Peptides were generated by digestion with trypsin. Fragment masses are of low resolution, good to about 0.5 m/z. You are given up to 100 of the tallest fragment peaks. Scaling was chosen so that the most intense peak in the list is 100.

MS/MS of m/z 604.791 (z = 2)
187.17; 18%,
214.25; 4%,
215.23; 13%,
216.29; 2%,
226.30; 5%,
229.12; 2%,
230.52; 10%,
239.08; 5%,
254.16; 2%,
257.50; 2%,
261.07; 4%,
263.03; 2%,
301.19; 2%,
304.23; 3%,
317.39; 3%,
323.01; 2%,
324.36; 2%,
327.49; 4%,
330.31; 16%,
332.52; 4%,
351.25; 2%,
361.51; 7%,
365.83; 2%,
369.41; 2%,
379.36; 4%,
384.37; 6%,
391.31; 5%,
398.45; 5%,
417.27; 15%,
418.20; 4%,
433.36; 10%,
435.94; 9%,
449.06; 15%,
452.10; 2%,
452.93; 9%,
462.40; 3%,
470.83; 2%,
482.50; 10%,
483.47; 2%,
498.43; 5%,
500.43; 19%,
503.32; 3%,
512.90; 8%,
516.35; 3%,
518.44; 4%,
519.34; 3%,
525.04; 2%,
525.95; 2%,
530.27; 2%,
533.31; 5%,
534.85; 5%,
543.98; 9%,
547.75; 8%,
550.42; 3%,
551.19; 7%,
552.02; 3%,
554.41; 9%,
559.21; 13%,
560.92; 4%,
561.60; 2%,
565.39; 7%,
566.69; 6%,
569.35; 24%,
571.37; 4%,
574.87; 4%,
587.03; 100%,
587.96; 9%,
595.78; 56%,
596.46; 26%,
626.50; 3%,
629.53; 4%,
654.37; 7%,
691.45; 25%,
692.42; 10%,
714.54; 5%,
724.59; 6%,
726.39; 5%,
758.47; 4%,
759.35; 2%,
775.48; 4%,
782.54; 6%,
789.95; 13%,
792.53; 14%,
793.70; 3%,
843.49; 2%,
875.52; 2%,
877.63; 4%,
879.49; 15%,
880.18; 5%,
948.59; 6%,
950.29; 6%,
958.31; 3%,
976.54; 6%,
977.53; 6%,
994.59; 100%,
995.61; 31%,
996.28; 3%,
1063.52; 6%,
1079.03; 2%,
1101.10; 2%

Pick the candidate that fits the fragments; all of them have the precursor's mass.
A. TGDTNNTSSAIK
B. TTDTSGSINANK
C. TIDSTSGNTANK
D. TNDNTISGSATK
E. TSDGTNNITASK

Choose C, TIDSTSGNTANK.

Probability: 0.99
Identified fragments:
187.17	a(2)
215.23	b(2)
330.31	b(3)
417.27	b(4)
418.20	b(4)+i
433.36	y(4)
500.43	b(5)-H2O
518.44	b(5)
554.41	y(11)^2
595.78	parent-H2O^2
691.45	y(7)
692.42	y(7)+i
758.47	b(8)-H2O
775.48	y(8)-NH3
792.53	y(8)
793.70	y(8)+i
877.63	b(9)
879.49	y(9)
948.59	b(10)
976.54	y(10)-H2O
977.53	y(10)-NH3
994.59	y(10)
995.61	y(10)+i